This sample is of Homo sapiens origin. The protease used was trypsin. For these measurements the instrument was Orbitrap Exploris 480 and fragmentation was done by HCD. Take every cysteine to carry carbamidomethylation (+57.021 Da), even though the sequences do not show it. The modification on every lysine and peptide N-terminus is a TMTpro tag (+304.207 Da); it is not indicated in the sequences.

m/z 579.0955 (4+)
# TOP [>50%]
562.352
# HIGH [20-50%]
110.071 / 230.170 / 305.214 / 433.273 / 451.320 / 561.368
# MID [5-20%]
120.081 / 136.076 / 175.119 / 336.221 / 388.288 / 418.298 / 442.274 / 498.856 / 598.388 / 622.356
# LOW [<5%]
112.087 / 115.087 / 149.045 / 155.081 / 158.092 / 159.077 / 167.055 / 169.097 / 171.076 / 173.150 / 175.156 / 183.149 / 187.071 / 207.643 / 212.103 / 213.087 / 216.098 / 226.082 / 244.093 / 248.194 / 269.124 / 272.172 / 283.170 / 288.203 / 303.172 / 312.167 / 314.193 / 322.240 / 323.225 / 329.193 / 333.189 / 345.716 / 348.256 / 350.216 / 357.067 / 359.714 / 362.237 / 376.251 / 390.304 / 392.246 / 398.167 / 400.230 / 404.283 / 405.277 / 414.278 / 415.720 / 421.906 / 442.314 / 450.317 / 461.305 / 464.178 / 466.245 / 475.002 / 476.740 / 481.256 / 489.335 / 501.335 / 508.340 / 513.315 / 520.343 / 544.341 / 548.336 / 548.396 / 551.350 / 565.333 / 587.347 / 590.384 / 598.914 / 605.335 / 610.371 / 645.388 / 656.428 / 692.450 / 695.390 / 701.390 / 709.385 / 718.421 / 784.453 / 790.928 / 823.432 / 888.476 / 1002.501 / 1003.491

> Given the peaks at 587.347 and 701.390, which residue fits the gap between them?
The gap is 114.043, which matches asparagine (N), residue mass 114.043.

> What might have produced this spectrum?
QPGNETADTVLKK (firm)

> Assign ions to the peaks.
y1 451.320; y2++ 442.314; y3++ 498.856; y4++ 548.396; y5++ 598.914; y6++ 656.428; b1 433.273; b3 587.347; b4 701.390; a1 405.277; cleaved tag 305.214

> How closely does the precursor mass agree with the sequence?
The calculated m/z equals 579.0953; accordingly, the error equals +0.3 ppm.

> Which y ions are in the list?
y1, y2, y3, y4, y5 and y6.

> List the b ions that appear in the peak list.
b1, b3 and b4.

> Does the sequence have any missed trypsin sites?
The chain stayed uncut after K12, which makes 1.